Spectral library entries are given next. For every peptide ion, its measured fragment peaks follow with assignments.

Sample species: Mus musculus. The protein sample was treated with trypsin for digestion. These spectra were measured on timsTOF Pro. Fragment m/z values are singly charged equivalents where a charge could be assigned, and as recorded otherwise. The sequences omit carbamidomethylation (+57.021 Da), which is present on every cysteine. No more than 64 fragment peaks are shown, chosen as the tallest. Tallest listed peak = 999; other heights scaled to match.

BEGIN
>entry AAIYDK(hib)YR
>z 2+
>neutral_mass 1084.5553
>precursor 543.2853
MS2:
256.171 <16>; 338.182 <14> [y2]; 415.705 <27> [y5^2]; 419.228 <17> [b4]; 463.242 <11> [y6-H2O^2]; 515.244 <15>; 527.287 <15>; 534.264 <16>; 538.562 <16>; 539.969 <12>;
540.230 <24>; 552.314 <131> [y3]; 573.361 <13>; 579.239 <10>; 597.646 <11>; 611.350 <12>; 667.341 <431> [y4]; 709.390 <26>; 739.391 <11>; 812.384 <19>;
830.405 <999> [y5]; 844.518 <30>; 943.488 <425> [y6]; 985.449 <11>; 1014.531 <66> [y7]; 1068.557 <21>; 1085.567 <178> [prec]; 1166.677 <15>; 1211.623 <10>
END
ID confidence: probable